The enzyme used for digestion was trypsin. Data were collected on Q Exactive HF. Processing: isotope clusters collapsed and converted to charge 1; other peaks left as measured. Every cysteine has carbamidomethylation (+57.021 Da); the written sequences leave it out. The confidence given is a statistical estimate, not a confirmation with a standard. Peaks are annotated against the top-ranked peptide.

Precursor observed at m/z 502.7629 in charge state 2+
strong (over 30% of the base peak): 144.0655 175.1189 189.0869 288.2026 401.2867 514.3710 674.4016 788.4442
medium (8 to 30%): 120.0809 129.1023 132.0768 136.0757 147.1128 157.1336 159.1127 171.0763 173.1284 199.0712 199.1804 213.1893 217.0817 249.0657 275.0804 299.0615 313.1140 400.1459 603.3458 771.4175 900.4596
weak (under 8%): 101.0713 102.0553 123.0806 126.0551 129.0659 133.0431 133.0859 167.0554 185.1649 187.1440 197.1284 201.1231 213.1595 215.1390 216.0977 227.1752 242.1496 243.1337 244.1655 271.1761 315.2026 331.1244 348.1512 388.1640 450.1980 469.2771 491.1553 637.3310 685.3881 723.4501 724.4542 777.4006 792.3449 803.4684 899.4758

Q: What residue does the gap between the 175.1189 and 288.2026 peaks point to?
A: The interval measures 113.0837 and matches leucine or isoleucine (L/I), residue mass 113.0841.

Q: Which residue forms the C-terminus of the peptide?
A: That is arginine (R).

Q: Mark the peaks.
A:
y1: 175.1189
y2: 288.2026
y3: 401.2867
y4: 514.3710
y5: 674.4016
y6: 788.4442
b2: 217.0817
b3: 331.1244
b4: 491.1553
y2-17: 271.1761
y6-17: 771.4175
b2-18: 199.0712
b3-18: 313.1140
a2: 189.0869
int. IL-28: 199.1804
int. TN: 216.0977
int. IL: 227.1752
int. NC: 275.0804
int. NCI: 388.1640
imm C(cam): 133.0431

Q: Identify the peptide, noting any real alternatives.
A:
1. DTNCILLR - confident

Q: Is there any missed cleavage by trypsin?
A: None present.

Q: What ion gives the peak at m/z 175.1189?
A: m/z: 175.1189 | Ion: y1 | Description: the last residue (R), charge 1+

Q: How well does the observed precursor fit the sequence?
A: The error is -0.8 ppm relative to the theoretical m/z of 502.7633.

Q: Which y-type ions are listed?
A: y1, y2, y3, y4, y5 and y6.